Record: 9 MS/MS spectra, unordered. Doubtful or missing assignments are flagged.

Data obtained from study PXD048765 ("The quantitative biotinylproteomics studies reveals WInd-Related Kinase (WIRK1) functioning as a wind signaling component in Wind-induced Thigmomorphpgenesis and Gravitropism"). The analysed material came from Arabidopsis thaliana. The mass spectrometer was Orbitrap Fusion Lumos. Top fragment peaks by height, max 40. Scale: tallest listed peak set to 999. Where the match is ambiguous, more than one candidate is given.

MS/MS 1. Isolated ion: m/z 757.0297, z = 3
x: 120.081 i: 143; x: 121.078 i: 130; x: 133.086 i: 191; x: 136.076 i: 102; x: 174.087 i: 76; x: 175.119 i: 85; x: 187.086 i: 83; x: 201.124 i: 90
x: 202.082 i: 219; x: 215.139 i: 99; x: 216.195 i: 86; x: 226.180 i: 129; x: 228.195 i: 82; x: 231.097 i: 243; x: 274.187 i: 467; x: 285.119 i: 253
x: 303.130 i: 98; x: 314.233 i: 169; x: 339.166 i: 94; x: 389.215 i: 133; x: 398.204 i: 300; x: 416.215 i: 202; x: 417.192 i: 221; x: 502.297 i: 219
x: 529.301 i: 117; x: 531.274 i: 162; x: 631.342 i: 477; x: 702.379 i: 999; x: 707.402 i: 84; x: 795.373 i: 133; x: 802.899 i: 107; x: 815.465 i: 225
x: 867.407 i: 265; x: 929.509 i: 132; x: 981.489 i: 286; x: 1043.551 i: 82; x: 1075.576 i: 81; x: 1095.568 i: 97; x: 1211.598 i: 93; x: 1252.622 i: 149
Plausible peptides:
1) NSTLLGLDSSS[Phospho]ANNLAELDVR (confidence 0.35)
2) NSTLLGLDSS[Phospho]SANNLAELDVR (confidence 0.30)
3) NSTLLGLDS[Phospho]SSANNLAELDVR (confidence 0.30)
Ions assigned (best match):
y6	702.379
y5	631.342
y2	274.187
b4-H2O	398.204
b3-H2O	285.119
y7	815.465
b2	202.082
y4	502.297
b4	416.215
y3	389.215
y8	929.509
b5	529.301
internal TL	215.139
b3	303.130
y1	175.119
y9	1043.551
a2	174.087

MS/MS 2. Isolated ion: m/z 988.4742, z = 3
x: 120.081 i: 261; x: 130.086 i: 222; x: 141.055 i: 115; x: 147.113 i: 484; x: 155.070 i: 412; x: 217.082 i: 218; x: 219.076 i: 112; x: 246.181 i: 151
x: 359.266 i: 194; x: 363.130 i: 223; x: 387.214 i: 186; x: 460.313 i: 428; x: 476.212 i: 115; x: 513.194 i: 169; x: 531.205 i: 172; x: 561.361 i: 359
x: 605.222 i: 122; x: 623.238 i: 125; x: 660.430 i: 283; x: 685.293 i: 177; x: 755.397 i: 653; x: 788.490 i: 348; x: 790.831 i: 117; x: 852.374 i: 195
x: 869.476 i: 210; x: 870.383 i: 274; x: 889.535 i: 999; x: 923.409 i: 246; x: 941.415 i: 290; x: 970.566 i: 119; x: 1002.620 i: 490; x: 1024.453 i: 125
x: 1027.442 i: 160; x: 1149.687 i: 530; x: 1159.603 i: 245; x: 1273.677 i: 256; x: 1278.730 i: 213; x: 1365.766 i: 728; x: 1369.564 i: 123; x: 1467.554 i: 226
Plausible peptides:
1) ESSASS[Phospho]PELATEESISEFLTQVTTLVK (confidence 0.50)
2) ESSAS[Phospho]SPELATEESISEFLTQVTTLVK (confidence 0.20)
3) ESS[Phospho]ASSPELATEESISEFLTQVTTLVK (confidence 0.20)
4) ES[Phospho]SASSPELATEESISEFLTQVTTLVK (confidence 0.05)
Ions assigned (best match):
y8	889.535
y12	1365.766
y10	1149.687
y9	1002.620
y1	147.113
y4	460.313
y5	561.361
y7	788.490
b10-H3PO4	941.415
y6	660.430
b9-H3PO4	870.383
Imm-F	120.081
y21-NH3++	1159.603
b14-H2O	1467.554
y1-NH3	130.086
b2	217.082
y11	1278.730
y3	359.266
b6-H3PO4	531.205
y2	246.181

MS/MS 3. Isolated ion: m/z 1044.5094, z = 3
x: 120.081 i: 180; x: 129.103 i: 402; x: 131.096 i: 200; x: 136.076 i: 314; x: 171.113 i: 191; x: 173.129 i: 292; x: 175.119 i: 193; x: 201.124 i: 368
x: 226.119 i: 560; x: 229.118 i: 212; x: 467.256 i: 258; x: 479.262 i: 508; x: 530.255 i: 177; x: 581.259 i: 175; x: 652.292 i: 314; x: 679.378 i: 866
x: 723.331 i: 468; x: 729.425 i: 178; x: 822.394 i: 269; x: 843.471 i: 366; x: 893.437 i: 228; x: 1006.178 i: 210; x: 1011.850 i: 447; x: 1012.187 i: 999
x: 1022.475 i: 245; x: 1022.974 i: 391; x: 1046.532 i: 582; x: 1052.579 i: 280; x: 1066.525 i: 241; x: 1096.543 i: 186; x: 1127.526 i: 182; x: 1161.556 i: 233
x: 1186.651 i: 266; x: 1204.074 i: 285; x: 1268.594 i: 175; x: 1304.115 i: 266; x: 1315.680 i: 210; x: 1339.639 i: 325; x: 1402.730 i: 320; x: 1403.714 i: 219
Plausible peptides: no reliable match

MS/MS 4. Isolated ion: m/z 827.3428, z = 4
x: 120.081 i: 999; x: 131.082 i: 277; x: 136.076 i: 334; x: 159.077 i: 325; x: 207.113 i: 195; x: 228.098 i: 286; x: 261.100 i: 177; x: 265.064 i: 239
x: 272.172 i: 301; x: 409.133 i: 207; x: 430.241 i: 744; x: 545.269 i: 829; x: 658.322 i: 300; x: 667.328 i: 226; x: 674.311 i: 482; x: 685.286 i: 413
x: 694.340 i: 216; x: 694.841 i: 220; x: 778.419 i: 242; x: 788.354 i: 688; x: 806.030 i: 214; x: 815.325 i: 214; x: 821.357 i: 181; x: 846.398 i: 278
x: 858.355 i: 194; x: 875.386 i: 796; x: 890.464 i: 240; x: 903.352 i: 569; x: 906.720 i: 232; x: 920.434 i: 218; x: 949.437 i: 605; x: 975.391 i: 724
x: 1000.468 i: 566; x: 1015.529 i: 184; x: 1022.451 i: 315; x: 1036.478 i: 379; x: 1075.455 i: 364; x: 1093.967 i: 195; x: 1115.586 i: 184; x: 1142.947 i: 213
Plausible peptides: no confident match

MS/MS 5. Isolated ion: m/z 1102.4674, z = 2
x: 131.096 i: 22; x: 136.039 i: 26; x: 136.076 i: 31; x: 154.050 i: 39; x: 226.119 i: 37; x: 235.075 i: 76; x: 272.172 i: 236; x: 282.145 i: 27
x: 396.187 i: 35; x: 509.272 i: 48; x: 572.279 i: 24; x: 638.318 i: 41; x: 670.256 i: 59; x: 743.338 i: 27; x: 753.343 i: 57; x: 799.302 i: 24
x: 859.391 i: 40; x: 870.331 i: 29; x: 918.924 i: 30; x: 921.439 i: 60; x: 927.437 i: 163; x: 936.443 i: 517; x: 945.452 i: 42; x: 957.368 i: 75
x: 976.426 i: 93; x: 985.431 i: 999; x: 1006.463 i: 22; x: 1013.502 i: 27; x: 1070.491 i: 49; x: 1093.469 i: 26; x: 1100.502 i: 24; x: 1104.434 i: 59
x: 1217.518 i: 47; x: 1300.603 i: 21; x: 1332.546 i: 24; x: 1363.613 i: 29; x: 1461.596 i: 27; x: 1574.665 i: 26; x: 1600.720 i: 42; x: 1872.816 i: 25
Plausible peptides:
1) SM[Oxidation]PPSNLEDLFSAEGSSS[Phospho]PR (confidence 0.80)
2) SM[Oxidation]PPSNLEDLFSAEGS[Phospho]SSPR (confidence 0.10)
3) SM[Oxidation]PPSNLEDLFSAEGSS[Phospho]SPR (confidence 0.10)
Ions assigned (best match):
y18++	985.431
y18-H3PO4++	936.443
y2	272.172
y18-H2O++	976.426
b2	235.075
y9	957.368
y6	670.256
y10	1104.434
internal PPSNL	509.272
y11	1217.518
internal PPSNLE	638.318
y9-H3PO4	859.391
internal PPSN	396.187
y8	870.331
y13-H3PO4	1363.613
b7	743.338
internal PPS	282.145
y13	1461.596
p-H2O++	1093.469
y14	1574.665
y17	1872.816
y12	1332.546
y6-H3PO4	572.279
y7	799.302
b10	1100.502
y10-H3PO4	1006.463

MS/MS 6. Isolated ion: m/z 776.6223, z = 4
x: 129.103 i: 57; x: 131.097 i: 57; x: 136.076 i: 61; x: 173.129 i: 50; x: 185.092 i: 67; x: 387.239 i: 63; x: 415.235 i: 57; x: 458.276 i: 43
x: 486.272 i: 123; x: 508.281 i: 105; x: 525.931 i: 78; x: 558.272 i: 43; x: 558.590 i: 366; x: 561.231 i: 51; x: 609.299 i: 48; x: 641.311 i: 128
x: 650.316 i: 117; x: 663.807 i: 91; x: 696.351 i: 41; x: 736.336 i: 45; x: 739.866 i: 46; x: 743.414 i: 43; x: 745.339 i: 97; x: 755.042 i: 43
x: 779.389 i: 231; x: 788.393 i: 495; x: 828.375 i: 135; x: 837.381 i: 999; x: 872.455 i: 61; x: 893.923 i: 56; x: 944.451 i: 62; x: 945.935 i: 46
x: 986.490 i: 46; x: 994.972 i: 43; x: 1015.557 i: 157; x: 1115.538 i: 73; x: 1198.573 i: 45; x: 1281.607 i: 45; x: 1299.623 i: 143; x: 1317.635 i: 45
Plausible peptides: none found

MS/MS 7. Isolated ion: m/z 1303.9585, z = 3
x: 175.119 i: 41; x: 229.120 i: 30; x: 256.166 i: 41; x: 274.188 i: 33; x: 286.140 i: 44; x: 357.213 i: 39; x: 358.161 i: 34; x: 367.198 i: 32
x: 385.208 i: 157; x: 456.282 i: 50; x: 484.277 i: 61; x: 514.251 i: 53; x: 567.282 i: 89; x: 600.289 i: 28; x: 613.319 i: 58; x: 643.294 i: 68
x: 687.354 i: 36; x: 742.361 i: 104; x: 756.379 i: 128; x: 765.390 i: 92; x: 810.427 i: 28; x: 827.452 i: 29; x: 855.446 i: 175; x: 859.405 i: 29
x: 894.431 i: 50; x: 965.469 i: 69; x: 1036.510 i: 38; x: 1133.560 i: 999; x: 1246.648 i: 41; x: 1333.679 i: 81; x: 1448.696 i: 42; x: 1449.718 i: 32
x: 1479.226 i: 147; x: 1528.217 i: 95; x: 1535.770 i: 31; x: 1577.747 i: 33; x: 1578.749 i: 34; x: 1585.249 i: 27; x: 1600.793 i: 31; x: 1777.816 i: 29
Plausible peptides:
1) VGVEVEELPVSES[Phospho]LKVGSVDAEEDSIPAAESQFEVR (confidence 0.35)
2) VGVEVEELPVS[Phospho]ESLKVGSVDAEEDSIPAAESQFEVR (confidence 0.35)
3) VGVEVEELPVSESLKVGS[Phospho]VDAEEDSIPAAESQFEVR (confidence 0.30)
Ions assigned (best match):
y10	1133.560
b8	855.446
b4	385.208
y28-H3PO4++	1479.226
b7	742.361
y28++	1528.217
y6	765.390
y10++	567.282
y12	1333.679
y8	965.469
b5	484.277
b6	613.319
y7	894.431
a5	456.282
internal GVE	286.140
y13	1448.696
b3	256.166
y11	1246.648
y1	175.119
a4	357.213
y9	1036.510
y14 isotope	1578.749
internal EVE	358.161
y2	274.188
y14	1577.747
b4-H2O	367.198
y13 isotope	1449.718
y29-H3PO4++	1535.770
internal VE	229.120
a8	827.452
y16	1777.816

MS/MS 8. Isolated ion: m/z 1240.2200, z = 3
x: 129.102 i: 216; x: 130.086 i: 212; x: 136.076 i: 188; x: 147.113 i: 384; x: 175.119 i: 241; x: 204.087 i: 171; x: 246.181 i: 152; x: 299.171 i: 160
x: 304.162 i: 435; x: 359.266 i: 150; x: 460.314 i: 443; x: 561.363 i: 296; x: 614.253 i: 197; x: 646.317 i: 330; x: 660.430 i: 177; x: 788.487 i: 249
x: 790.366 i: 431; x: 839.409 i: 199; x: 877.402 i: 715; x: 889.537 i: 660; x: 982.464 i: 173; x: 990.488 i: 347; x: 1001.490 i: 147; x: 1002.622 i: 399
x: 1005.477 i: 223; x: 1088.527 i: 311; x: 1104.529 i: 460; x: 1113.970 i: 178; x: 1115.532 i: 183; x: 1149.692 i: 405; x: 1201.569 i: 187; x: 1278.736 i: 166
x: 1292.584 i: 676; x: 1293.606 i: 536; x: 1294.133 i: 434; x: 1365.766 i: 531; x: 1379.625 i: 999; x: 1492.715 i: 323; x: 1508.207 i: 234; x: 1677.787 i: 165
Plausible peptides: unidentified

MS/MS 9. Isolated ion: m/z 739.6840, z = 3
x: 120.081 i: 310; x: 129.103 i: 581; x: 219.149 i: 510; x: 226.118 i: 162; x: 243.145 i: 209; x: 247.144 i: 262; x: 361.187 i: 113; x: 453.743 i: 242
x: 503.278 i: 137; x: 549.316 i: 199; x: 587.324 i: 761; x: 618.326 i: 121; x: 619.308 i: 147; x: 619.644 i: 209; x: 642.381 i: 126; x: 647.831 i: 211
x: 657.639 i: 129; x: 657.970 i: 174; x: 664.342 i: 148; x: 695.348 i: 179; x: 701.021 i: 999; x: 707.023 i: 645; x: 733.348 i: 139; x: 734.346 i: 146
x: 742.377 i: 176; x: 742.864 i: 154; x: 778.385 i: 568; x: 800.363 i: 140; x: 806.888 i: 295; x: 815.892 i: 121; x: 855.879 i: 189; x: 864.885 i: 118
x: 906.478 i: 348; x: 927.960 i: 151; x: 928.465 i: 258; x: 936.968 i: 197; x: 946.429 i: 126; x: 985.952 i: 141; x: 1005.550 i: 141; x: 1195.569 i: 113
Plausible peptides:
1) FVNKEDGSS[Phospho]PAVKNDFINR (confidence 0.75)
2) FVNKEDGS[Phospho]SPAVKNDFINR (confidence 0.25)
Ions assigned (best match):
y10++	587.324
p-H3PO4+++	707.023
y6	778.385
a2	219.149
y7	906.478
Imm-F	120.081
b2	247.144
y7++	453.743
internal NK	243.145
y4	549.316
y17-H3PO4++	936.968
y15-H2O++	855.879
y17+++ isotope	657.970
y5	664.342
y17++	985.952
y8	1005.550
y14++	800.363
b6	733.348
y8++	503.278
y17+++	657.639
b9-H3PO4	946.429
y15-H3PO4++	815.892
b5	618.326
y15++	864.885
b3	361.187